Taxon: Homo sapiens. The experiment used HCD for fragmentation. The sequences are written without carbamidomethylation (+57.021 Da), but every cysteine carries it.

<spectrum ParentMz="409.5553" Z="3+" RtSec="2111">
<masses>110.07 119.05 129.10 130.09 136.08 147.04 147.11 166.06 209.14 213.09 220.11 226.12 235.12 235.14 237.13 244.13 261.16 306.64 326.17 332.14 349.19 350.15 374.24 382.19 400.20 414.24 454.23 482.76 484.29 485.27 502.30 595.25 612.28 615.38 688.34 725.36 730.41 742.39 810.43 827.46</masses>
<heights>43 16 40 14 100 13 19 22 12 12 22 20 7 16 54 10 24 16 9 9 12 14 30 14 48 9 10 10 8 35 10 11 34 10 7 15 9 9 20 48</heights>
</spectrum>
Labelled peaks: {"y1 +K": 147.11, "y2 +N": 261.16, "y3 +L": 374.24, "y4 +Q": 502.30, "y5 +L": 615.38, "y6 +D": 730.41, "y7 +P": 827.46, "y7^2+": 414.24, "y8^2+ +H": 482.76, "b3 +YVH": 400.20, "b5 +PD": 612.28, "b5^2+": 306.64, "b6 +L": 725.36, "y1-18": 129.10, "y1-17": 130.09, "y2-17": 244.13, "y4-18": 484.29, "y4-17": 485.27, "y7-17": 810.43, "b3-18": 382.19, "a2": 235.14, "internal-VH-28": 209.14, "internal-PD": 213.09, "internal-HP": 235.12, "internal-VH": 237.13, "internal-PDL": 326.17, "internal-HPD": 350.15, "internal-PDLQ": 454.23, "Imm-H": 110.07, "Imm-Y": 136.08}
Assignment: YVHPDLQLNK
Posterior probability: 99%
Other possibilities: none in contention
Mods: none; Elemental formula: C56H87N15O16; Mass error: -1.2 ppm; Bond coverage: 8 of 9; Protein: 2-Hydroxyacid oxidase 2 (HAO2, Q9NYQ3); Measured neutral mass: 1225.644 Da